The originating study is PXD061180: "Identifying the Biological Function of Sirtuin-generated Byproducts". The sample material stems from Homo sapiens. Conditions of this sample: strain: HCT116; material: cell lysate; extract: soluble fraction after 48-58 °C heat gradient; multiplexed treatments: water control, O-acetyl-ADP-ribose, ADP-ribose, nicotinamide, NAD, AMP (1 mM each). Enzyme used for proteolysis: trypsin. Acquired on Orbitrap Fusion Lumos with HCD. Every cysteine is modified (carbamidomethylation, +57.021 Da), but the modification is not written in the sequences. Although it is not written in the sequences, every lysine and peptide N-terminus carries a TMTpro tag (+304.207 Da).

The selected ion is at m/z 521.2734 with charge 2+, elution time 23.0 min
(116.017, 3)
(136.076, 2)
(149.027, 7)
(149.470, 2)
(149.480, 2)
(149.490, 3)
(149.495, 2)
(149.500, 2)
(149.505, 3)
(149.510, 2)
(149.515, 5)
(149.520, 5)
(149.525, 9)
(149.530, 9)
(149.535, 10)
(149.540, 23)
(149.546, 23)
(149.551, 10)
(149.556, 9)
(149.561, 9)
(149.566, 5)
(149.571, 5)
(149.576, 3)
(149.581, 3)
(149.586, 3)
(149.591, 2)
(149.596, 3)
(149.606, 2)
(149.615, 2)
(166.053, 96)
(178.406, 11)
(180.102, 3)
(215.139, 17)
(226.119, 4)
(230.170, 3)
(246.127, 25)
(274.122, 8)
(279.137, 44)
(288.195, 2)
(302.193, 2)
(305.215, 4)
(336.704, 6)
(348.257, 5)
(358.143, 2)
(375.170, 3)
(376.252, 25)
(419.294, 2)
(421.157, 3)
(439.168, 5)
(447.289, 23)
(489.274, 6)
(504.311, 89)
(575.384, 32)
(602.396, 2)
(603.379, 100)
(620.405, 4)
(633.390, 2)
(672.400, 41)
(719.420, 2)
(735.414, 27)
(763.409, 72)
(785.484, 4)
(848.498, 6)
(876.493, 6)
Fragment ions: 603.379 (b(4)), 166.053 (y(1)), 504.311 (b(3)), 763.409 (b(5)), 279.137 (y(2)), 575.384 (a(4)), 735.414 (a(5)), 376.252 (b(1)), 246.127 (internal-CL-28), 447.289 (b(2)), 215.139 (y(2)-64), 274.122 (internal-CL), 876.493 (b(6)), 489.274 (parent-64(2+)), 848.498 (a(6)), 439.168 (y(3)), 348.257 (a(1)), 305.215 (cleaved tag), 375.170 (y(3)-64), 421.157 (y(3)-18), 419.294 (a(2))
Rank 1: AAGVCLM(+15.99), 99%
Mods: oxidation on M7; Molecular formula: C37[13C]7H77N9[15N]2O13S2; Calculated mass: 1040.5319 Da; Precursor mass error: +0.3 ppm; Share of listed intensity explained: 70%; Cleavages seen: 6 of 6; From protein: Importin subunit beta-1 (KPNB1, Q14974); Precursor neutral mass: 1040.532 Da; Cleavage: one end was not made by the enzyme